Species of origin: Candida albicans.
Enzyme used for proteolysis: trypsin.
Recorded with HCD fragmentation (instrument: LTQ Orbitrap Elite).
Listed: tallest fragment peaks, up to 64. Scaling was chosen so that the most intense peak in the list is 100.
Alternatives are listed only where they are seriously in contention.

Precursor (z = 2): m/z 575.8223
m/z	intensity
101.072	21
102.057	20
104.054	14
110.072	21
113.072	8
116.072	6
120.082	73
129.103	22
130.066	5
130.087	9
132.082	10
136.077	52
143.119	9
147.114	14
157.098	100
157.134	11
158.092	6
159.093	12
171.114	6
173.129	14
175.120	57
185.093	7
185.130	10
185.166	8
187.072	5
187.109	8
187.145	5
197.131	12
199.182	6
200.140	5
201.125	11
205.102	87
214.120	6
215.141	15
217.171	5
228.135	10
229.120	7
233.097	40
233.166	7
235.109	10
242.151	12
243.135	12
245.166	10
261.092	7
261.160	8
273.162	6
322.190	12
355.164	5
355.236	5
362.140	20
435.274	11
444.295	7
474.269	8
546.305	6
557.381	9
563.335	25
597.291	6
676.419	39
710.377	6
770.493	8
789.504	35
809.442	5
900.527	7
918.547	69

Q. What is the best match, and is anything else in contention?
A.
1. TMELLQLFR - confident

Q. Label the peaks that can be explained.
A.
- Imm-Q, 101.072
- Imm-E, 102.057
- Imm-M, 104.054
- Imm-F, 120.082
- y1-NH3, 158.092
- y1, 175.120
- a2, 205.102
- EL-CO internal, 215.141
- b2, 233.097
- LF-CO internal, 233.166
- LQ internal, 242.151
- EL internal, 243.135
- ME internal, 261.092
- LF internal, 261.160
- y2, 322.190
- LLQ internal, 355.236
- b3, 362.140
- y3, 435.274
- y4-NH3, 546.305
- y4, 563.335
- y5, 676.419
- y6, 789.504
- y7, 918.547

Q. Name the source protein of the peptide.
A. AAA family ATPase (CDC48, Q59WG3), residues 56 to 64.